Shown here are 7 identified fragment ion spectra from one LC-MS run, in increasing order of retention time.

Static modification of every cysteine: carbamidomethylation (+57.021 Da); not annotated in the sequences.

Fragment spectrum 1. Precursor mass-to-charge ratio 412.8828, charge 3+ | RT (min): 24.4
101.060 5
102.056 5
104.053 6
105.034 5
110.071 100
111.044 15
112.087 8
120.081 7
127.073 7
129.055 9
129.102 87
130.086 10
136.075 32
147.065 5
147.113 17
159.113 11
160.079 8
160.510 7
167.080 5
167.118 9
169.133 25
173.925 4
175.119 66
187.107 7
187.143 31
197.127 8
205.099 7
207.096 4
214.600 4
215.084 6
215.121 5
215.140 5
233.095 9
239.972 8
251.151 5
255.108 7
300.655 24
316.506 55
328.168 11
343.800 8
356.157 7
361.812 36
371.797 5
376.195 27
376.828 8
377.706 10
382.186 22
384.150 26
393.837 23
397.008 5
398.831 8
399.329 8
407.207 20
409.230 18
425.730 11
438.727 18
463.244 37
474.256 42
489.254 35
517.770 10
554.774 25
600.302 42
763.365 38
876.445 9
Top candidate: KMTLYHCKR (confidence 99%)
Peak labels:
M immonium 104.053
H immonium 110.071
R-NH3 immonium 112.087
Y immonium 136.075
y1+ 175.119
internal TL-CO 187.143
internal TL-H2O 197.127
internal MT-CO 205.099
internal MT-H2O 215.084
internal TL 215.140
internal MT 233.095
y4++ 300.655
y5++ 382.186
parent-NH3+++ 407.207
y6++ 438.727
y3+ 463.244
y7++ 489.254
y8++ 554.774
y4+ 600.302
y5+ 763.365
y6+ 876.445

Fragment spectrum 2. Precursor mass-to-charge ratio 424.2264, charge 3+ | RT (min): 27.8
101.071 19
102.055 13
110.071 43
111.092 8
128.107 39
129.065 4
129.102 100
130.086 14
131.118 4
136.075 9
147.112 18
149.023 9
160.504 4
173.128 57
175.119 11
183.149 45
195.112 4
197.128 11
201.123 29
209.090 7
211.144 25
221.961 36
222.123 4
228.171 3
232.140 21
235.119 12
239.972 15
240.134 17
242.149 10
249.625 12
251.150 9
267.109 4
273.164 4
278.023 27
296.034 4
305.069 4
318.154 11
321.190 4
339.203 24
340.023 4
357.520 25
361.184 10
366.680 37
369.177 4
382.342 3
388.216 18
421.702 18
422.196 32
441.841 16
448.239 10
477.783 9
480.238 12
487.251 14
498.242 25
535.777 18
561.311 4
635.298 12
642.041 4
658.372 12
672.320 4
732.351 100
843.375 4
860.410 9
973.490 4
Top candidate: VTPLQPHHEGR (confidence 99%)
Peak labels:
Q immonium 101.071
E immonium 102.055
H immonium 110.071
a2+ 173.128
y1+ 175.119
internal PL-CO 183.149
b2+ 201.123
internal PL 211.144
y2+ 232.140
internal PH 235.119
internal LQ 242.149
y4++ 249.625
internal HE 267.109
y5++ 318.154
internal PLQ 339.203
y9+++ 357.520
y3+ 361.184
y6++ 366.680
y7-H2O++ 421.702
y7-NH3++ 422.196
y8++ 487.251
y4+ 498.242
y9++ 535.777
y5+ 635.298
y6+ 732.351
y7-NH3+ 843.375
y7+ 860.410
y8+ 973.490

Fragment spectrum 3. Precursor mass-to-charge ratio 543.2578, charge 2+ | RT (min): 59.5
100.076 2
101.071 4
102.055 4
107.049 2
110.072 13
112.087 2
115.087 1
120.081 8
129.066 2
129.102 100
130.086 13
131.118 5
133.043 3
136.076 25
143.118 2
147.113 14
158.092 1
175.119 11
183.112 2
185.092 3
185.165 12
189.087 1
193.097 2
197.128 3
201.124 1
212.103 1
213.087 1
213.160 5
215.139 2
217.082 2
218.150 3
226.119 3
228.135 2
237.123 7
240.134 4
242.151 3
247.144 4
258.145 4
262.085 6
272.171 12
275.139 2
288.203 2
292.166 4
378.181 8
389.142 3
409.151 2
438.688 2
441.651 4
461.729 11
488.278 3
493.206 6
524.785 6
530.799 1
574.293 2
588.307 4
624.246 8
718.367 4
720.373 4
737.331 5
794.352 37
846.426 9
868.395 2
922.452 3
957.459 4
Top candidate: YKGLMDCAK (confidence 99%)
Peak labels:
y1-H2O+ 129.102
y1-NH3+ 130.086
C(cam) immonium 133.043
Y immonium 136.076
y1+ 147.113
y2-NH3+ 201.124
y2+ 218.150
b2-NH3+ 275.139
b2+ 292.166
y3+ 378.181
y8++ 461.729
y4+ 493.206
y5+ 624.246
y6+ 737.331
y7+ 794.352
y8+ 922.452

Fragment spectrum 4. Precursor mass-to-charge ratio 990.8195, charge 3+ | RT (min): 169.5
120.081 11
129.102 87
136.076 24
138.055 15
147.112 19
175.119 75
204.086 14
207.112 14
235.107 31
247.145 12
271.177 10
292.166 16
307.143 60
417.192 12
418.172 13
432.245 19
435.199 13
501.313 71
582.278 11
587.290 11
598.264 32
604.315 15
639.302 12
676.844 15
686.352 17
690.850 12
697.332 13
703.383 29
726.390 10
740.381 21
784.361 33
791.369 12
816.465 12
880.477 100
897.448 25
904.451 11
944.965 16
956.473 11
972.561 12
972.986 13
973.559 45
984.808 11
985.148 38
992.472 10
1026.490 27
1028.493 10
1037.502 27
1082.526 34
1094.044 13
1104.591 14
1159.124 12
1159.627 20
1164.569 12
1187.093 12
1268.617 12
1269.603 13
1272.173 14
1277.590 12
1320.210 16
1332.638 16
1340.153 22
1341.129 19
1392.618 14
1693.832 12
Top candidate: YKGSVEFRN[Deamidated]GQLVVDNHEISVYQCK (confidence 98%)
Peak labels:
F immonium 120.081
y1-H2O+ 129.102
Y immonium 136.076
y1+ 147.112
b2+ 292.166
y2+ 307.143
y3-H2O+ 417.192
y3-NH3+ 418.172
y3+ 435.199
y9++ 582.278
y4+ 598.264
y10++ 639.302
b12++ 690.850
y5+ 697.332
b13++ 740.381
y6+ 784.361
y7+ 897.448
b16++ 904.451
y16++ 944.965
b17++ 972.986
parent-H2O+++ 984.808
parent-NH3+++ 985.148
y8+ 1026.490
b18-H2O++ 1028.493
b18++ 1037.502
b9+ 1082.526
b19++ 1094.044
b21++ 1187.093
b22++ 1268.617
y10+ 1277.590
y23++ 1340.153
y11+ 1392.618

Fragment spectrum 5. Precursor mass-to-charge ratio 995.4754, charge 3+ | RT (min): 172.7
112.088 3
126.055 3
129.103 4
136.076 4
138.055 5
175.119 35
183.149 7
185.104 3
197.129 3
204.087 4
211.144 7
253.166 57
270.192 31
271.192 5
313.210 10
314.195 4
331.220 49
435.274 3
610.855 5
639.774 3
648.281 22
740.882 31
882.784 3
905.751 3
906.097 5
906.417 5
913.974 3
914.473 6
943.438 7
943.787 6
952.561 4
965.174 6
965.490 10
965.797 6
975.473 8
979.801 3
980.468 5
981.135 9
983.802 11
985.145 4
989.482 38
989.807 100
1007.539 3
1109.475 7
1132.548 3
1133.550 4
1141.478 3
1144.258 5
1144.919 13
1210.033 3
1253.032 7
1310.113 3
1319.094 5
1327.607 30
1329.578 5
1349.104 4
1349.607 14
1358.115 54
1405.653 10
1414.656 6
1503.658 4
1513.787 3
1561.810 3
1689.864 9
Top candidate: IRPISSIGQVQSYMEHYCNSSTDRR (confidence 90%)
Peak labels:
R-NH3 immonium 112.088
Y immonium 136.076
y1+ 175.119
internal PI-CO 183.149
internal PI 211.144
b2-NH3+ 253.166
b2+ 270.192
y2-H2O+ 313.210
y2-NH3+ 314.195
y2+ 331.220
y10-NH3++ 639.774
y10++ 648.281
y23+++ 905.751
b9+ 952.561
parent-NH3+++ 989.807
y18++ 1109.475
y9-NH3+ 1141.478
b23-NH3++ 1319.094
b23++ 1327.607
y23-H2O++ 1349.104
y23-NH3++ 1349.607
y23++ 1358.115
b24++ 1405.653
b15+ 1689.864

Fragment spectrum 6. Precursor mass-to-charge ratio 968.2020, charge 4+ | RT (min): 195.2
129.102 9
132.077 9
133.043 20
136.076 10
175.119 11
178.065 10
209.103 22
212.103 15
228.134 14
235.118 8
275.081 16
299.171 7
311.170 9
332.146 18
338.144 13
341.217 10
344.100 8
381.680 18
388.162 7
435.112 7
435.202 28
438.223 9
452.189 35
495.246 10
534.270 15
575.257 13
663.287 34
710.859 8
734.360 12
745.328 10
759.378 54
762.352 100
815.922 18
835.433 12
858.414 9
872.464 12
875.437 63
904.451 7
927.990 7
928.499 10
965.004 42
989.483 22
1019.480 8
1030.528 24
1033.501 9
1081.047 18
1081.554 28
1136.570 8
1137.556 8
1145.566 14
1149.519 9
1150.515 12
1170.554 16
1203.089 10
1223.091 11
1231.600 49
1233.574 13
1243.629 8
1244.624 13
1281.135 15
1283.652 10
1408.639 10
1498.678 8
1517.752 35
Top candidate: AHENPNVINCCVGDETMGQLLPHLHEQLEVCQK (confidence 99%)
Peak labels:
y1-H2O+ 129.102
C(cam) immonium 133.043
b2+ 209.103
internal NP 212.103
internal IN 228.134
internal PH 235.118
internal NC 275.081
internal GQL 299.171
internal PNV 311.170
b6++ 332.146
b3+ 338.144
b7++ 381.680
internal INC 388.162
internal NCC 435.112
y3+ 435.202
b8++ 438.223
b4+ 452.189
b9++ 495.246
y4+ 534.270
b10++ 575.257
b6+ 663.287
y11++ 710.859
a7+ 734.360
b7-NH3+ 745.328
y12++ 759.378
b7+ 762.352
y13++ 815.922
b8-NH3+ 858.414
y14++ 872.464
b8+ 875.437
y7+ 904.451
y15-NH3++ 927.990
y15-NH3++ isotope 928.499
y16++ 965.004
b9+ 989.483
y17++ 1030.528
y8+ 1033.501
y18++ 1081.047
y18++ isotope 1081.554
y19-H2O++ 1136.570
y19++ 1145.566
b10+ 1149.519
y9+ 1170.554
y20++ 1203.089
y21-NH3++ 1223.091
y21++ 1231.600
y22++ 1281.135
y10+ 1283.652
y12+ 1517.752

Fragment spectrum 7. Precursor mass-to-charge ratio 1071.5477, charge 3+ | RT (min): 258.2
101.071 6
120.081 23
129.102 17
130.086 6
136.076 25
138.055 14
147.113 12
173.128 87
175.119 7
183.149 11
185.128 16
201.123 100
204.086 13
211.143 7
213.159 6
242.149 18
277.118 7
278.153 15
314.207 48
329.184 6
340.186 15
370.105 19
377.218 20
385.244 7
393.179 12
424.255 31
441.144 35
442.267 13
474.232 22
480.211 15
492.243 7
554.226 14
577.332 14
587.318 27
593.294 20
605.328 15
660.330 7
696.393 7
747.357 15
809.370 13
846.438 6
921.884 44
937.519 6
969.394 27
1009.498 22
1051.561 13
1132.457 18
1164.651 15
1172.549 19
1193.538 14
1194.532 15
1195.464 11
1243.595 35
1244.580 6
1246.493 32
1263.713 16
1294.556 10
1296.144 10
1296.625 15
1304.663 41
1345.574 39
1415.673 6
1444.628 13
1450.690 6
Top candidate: TVLAGYPIELDKLQNLVVNYCSELSDMK (confidence 99%)
Peak labels:
Q immonium 101.071
y1-H2O+ 129.102
y1-NH3+ 130.086
Y immonium 136.076
y1+ 147.113
a2+ 173.128
internal PI-CO 183.149
internal LA 185.128
b2+ 201.123
internal PI 211.143
internal VL 213.159
internal LQ 242.149
y2+ 278.153
b3+ 314.207
internal PIE 340.186
b4+ 385.244
y3+ 393.179
b5-H2O+ 424.255
b5+ 442.267
y4+ 480.211
a6+ 577.332
b6-H2O+ 587.318
y5+ 593.294
b6+ 605.328
internal PIELDK 696.393
y7+ 809.370
y8+ 969.394
y9+ 1132.457
y10+ 1246.493
y22-NH3++ 1296.144
y22++ 1304.663
y11+ 1345.574
y12+ 1444.628

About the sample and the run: Species sampled: Homo sapiens. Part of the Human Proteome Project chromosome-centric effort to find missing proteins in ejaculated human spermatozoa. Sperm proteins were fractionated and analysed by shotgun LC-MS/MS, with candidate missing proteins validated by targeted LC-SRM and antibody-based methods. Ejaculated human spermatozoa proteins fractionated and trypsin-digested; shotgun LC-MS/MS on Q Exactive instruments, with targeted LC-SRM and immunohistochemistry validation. Experimental condition: material: ejaculated spermatozoa. The proteins had been digested by trypsin. The technique used to fragment the peptides was HCD.